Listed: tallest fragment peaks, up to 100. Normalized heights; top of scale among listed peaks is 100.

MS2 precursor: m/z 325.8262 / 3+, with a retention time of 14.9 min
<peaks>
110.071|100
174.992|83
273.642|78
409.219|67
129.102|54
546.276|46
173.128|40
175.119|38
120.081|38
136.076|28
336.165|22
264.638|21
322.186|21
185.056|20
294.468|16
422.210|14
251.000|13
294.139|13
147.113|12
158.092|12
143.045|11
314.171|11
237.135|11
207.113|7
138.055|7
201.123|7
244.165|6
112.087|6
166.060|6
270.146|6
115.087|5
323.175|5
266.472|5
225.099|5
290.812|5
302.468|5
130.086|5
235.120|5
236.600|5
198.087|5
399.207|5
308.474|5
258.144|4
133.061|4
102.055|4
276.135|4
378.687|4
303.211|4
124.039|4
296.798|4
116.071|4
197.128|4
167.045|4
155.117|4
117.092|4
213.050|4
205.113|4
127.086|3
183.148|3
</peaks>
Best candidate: DNTVHSFR
Reliability: firm, 98%
Molecular formula: C41H62N14O14
Theoretical neutral mass: 974.4570 Da
Precursor error: -0.2 ppm
Share of listed intensity explained: 56%
Bond coverage: 5 of 7
From protein: Probable ATP-dependent RNA helicase DDX52 (DDX52, Q9Y2R4)
Protein positions: 452-459
Species: Homo sapiens
Measured neutral mass: 974.457 Da
Order not fixed by the main ion series: D1-T3
Fragment ions: [(110.071, "immonium H"), (112.087, "immonium R-NH3"), (120.081, "immonium F"), (158.092, "y_1-NH3"), (173.128, "internal TV-CO"), (175.119, "y_1"), (201.123, "internal TV"), (205.113, "y_3(2+)"), (213.050, "b_2-NH3"), (225.099, "internal HS"), (237.135, "internal VH"), (264.638, "y_4-H2O(2+)"), (273.642, "y_4(2+)"), (314.171, "y_5-H2O(2+)"), (322.186, "y_2"), (323.175, "y_5(2+)"), (409.219, "y_3"), (422.210, "y_7-NH3(2+)"), (546.276, "y_4")]

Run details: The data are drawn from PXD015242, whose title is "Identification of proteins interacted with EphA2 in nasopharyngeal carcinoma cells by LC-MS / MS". Taxon: Homo sapiens. Recorded for this sample: strain: 5-8F nasopharyngeal carcinoma cell line; material: cell lysate; health: nasopharyngeal carcinoma; extract: anti-EphA2 co-immunoprecipitate, SDS-PAGE in-gel tryptic digest. Protease used: trypsin. Measured on Q Exactive (HCD).